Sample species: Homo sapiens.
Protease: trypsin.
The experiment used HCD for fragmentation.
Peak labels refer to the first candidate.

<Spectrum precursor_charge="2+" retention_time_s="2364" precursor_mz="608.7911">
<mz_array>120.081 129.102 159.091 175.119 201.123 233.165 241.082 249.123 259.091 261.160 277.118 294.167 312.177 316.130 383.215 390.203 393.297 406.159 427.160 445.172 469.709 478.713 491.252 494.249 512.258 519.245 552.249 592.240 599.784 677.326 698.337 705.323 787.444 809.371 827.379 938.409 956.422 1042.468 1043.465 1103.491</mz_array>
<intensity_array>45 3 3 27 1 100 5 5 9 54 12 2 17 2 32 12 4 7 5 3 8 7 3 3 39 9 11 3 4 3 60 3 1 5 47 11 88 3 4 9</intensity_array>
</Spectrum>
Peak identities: 120.081 [immonium F]; 159.091 [immonium W]; 175.119 [y1]; 233.165 [a2]; 241.082 [int Q[+0.9840]E-H2O]; 249.123 [int FQ[+0.9840]-CO]; 259.091 [int Q[+0.9840]E]; 261.160 [b2]; 277.118 [int FQ[+0.9840]]; 294.167 [y2-H2O]; 312.177 [y2]; 316.130 [int EW]; 383.215 [y3]; 390.203 [b3]; 406.159 [int FQ[+0.9840]E]; 427.160 [int Q[+0.9840]EW-H2O]; 445.172 [int Q[+0.9840]EW]; 469.709 [y7-H2O 2+]; 478.713 [y7 2+]; 491.252 [a4]; 494.249 [y4-H2O]; 512.258 [y4]; 519.245 [b4]; 552.249 [y8 2+]; 592.240 [int FQ[+0.9840]EW]; 599.784 [parent-H2O 2+]; 677.326 [a5]; 698.337 [y5]; 705.323 [b5]; 809.371 [y6-H2O]; 827.379 [y6]; 938.409 [y7-H2O]; 956.422 [y7]; 1042.468 [b8]; 1103.491 [y8]
Shortlist:
1) LFQ[+0.9840]EWEAHR (prob. 0.99)
Modified residues: deamidation on Q3 | Theoretical neutral mass: 1215.5673 Da | Explained intensity: 98% | Observed mass: 1215.568 Da | Stretches of unproven order: none